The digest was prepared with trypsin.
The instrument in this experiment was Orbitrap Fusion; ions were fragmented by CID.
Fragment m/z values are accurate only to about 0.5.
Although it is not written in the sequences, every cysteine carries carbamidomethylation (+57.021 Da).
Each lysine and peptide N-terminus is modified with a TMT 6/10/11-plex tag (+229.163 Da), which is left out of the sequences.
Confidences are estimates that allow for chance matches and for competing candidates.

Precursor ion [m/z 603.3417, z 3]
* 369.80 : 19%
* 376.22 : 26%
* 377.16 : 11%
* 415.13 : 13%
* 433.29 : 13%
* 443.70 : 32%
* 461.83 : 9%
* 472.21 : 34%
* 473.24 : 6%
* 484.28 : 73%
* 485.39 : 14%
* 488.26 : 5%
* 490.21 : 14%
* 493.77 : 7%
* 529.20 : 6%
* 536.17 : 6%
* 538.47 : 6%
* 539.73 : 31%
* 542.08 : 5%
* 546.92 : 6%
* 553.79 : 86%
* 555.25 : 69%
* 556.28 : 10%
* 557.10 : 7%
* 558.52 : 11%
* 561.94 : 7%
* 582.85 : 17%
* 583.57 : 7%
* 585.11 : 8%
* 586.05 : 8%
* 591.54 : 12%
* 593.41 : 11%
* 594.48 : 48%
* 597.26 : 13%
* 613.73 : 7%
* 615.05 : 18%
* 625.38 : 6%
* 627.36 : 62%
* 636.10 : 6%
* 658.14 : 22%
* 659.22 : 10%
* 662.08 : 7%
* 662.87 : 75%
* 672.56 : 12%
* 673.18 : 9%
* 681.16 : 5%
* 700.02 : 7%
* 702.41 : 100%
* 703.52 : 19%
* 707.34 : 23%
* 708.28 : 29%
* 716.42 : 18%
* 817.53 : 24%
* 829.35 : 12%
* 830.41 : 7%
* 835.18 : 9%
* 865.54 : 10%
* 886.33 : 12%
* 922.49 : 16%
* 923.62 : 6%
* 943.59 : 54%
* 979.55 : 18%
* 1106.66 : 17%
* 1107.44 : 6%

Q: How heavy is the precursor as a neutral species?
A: 1807.003 Da, found by subtracting 1.00728 from the m/z and multiplying the difference by 3.

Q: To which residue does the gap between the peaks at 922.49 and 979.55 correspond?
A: It works out to 57.06, which fits glycine (G) (residue mass 57.02).

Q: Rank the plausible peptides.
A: GVLGCLGGYFAPLVR
Reliability: 99%

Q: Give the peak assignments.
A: 433.29 = y7(2+), 443.70 = b7(2+), 461.83 = y8(2+), 472.21 = b8(2+), 484.28 = y4, 485.39 = y4 13C, 490.21 = y9(2+), 546.92 = y10(2+), 553.79 = b9(2+), 555.25 = y5, 662.87 = b11(2+), 702.41 = y6, 703.52 = y6 13C, 716.42 = b5, 817.53 = b14(2+), 829.35 = b6, 830.41 = b6 13C, 865.54 = y7, 922.49 = y8, 923.62 = y8 13C, 943.59 = b8, 979.55 = y9, 1106.66 = b9

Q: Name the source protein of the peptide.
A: UNC93-like protein MFSD11 (PAPYR_659, A0ABQ8UU54), residues 214 to 228.

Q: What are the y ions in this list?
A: y4, y5, y6, y7, y8, y9 and y10.

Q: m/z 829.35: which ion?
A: The signal at m/z 829.35 is annotated b6: the first 6 residues (GVLGCL), charge 1+.